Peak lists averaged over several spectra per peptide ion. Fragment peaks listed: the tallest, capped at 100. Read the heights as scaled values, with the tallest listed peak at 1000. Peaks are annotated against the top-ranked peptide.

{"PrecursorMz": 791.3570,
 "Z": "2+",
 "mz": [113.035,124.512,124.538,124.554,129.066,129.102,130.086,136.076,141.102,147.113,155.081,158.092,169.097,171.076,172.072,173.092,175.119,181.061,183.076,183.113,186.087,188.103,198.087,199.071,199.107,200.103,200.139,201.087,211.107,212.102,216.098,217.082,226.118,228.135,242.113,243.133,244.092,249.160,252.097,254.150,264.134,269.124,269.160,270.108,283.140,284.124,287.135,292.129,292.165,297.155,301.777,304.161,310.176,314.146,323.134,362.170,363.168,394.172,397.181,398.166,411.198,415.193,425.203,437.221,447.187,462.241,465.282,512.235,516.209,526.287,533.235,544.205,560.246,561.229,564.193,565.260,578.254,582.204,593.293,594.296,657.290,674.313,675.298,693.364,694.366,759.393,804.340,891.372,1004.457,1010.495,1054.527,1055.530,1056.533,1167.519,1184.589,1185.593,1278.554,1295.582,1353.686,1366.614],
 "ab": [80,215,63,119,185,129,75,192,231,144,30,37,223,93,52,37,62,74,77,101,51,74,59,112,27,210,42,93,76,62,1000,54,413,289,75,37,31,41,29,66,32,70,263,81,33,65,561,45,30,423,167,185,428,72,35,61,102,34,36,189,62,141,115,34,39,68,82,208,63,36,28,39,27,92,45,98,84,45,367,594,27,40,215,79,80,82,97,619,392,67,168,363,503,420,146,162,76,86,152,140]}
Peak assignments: b2 216.098, y7 891.372, b3 287.135, y2 310.176, y9 1167.519, y8 1004.457, y5 675.298, internal AQ 200.103, y4 512.235, imm. Y 136.076, b4-17 398.166, y1 147.113, b4 415.193, y11 1366.614, y1-18 129.102, y3 425.203, b2-17 199.071, internal AQY 363.168, y6 804.340, b5-17 561.229, y10 1295.582, b5 578.254, b3-17 270.108, y10-17 1278.554, y1-17 130.086, a2 188.103, internal NAQ 314.146, b3-18 269.124, b2-18 198.087, internal SE 217.082, internal NA 186.087, internal QY 292.129, b6-17 674.313, internal NA-28 158.092, b4-18 397.181, internal QY-28 264.134, y2-18 292.165, b5-18 560.246, y5-18 657.290
Proposed peptides:
* TNAQYISEYSDYK, probability 99%
Elemental formula: C70H100N16O26; Share of listed intensity explained: 46%; Backbone bonds with an ion: 11 of 12; Source protein: Uncharacterized protein YddB (yddB, P31827); Stretches of unproven order: T1-N2

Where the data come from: The sample is from Escherichia coli. Note that fragmentation was by HCD.